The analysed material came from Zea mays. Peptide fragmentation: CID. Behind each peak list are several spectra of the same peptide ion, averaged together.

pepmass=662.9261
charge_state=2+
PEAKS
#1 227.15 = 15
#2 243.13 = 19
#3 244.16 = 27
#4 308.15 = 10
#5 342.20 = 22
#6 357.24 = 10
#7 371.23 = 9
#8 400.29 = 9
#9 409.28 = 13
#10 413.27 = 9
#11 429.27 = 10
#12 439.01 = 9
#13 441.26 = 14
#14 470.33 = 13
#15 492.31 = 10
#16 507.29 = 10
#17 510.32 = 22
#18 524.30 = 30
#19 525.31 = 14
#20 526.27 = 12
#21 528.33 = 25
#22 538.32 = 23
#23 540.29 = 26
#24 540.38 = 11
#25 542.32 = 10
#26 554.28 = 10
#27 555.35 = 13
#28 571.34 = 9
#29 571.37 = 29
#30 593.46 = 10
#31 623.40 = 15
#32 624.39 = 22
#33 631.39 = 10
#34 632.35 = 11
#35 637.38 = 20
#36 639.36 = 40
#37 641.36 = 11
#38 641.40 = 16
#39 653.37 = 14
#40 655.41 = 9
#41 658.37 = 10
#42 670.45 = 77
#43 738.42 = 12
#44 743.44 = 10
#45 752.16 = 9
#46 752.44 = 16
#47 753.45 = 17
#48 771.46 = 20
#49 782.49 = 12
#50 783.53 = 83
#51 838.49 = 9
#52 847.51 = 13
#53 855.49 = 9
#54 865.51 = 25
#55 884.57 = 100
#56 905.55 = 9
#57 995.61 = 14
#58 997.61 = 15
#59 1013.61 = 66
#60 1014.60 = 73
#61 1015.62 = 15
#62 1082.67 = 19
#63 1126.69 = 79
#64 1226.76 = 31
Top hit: VVLETIVTLLPK, 0.99
Monoisotopic mass: 1323.8377 Da
Order not shown by the fragments: P11-K12
Identified fragments: int. LE = 243.13, y2 = 244.16, int. VLE = 342.20, y3 = 357.24, a4 = 413.27, b4 = 441.26, y4 = 470.33, y9²⁺ = 507.29, b5-H2O = 524.30, b5-H2O 13C = 525.31, b5 = 542.32, y10-NH3²⁺ = 555.35, y5 = 571.37, b6-H2O = 637.38, b6 = 655.41, y6 = 670.45, y7 = 783.53, b8 = 855.49, y8 = 884.57, y9-H2O = 995.61, y9 = 1013.61, y9 13C = 1014.60, y9 13C2 = 1015.62, y10 = 1126.69